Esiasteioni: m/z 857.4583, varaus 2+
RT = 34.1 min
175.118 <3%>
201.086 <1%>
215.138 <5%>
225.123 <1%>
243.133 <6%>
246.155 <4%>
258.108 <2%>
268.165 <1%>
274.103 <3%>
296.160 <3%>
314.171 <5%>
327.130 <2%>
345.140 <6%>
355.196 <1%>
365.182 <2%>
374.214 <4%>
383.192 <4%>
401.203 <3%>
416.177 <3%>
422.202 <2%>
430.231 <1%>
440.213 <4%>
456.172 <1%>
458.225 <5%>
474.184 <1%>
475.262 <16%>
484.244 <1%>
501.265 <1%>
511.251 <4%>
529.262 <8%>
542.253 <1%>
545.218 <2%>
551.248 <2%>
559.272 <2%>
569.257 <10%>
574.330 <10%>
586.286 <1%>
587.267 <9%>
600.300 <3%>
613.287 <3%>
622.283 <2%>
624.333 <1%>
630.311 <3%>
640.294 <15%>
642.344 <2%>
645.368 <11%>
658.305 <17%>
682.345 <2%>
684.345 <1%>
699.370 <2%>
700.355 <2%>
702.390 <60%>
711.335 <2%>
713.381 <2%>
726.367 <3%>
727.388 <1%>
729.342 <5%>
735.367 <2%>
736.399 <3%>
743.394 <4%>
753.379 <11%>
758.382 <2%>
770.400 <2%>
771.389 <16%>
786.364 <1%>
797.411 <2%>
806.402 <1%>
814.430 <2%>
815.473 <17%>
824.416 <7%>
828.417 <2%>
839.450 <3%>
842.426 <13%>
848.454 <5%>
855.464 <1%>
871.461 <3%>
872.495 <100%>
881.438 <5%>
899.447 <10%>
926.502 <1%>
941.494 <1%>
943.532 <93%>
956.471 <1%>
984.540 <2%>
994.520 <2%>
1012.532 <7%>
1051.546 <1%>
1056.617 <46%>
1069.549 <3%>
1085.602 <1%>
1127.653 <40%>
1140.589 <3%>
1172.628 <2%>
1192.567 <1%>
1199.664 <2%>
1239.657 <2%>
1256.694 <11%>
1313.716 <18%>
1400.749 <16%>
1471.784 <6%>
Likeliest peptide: ELASGEALAGLGAVTQAR [0.99]
Elemental formula: C72H124N22O26; Share of listed intensity explained: 88%; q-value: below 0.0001; Taxon: Ferrimicrobium acidiphilum; Observed mass: 1712.902 Da
Fragment assignments: 175.118 y1+ | 246.155 y2+ | 374.214 y3+ | 475.262 y4+ | 574.330 y5+ | 645.368 y6+ | 702.390 y7+ | 815.473 y8+ | 872.495 y9+ | 943.532 y10+ | 1056.617 y11+ | 1127.653 y12+ | 1256.694 y13+ | 1313.716 y14+ | 1400.749 y15+ | 1471.784 y16+ | 736.399 y16++ | 243.133 b2+ | 314.171 b3+ | 401.203 b4+ | 458.225 b5+ | 587.267 b6+ | 658.305 b7+ | 771.389 b8+ | 842.426 b9+ | 899.447 b10+ | 1012.532 b11+ | 1069.549 b12+ | 1140.589 b13+ | 1239.657 b14+ | 855.464 y9-NH3+ | 926.502 y10-NH3+ | 727.388 y16-H2O++ | 225.123 b2-H2O+ | 296.160 b3-H2O+ | 383.192 b4-H2O+ | 440.213 b5-H2O+ | 569.257 b6-H2O+ | 640.294 b7-H2O+ | 753.379 b8-H2O+ | 824.416 b9-H2O+ | 881.438 b10-H2O+ | 994.520 b11-H2O+ | 1051.546 b12-H2O+ | 215.138 a2+ | 430.231 a5+ | 559.272 a6+ | 630.311 a7+ | 743.394 a8+ | 814.430 a9+ | 984.540 a11+ | 848.454 precursor-H2O++ | 201.086 internal EA | 258.108 internal GEA | 274.103 internal SGE | 345.140 internal ASGE

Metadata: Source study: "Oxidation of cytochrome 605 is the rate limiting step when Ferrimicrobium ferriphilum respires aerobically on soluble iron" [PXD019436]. The sample is from Ferrimicrobium acidiphilum DSM 19497. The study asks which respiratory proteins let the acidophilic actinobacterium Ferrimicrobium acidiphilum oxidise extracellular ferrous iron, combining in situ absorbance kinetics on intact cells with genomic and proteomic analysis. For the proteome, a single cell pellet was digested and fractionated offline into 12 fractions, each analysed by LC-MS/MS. The sample: strain: DSM 19497; material: cells. The digestion used trypsin. MS instrument: Orbitrap Fusion | fragmentation: HCD.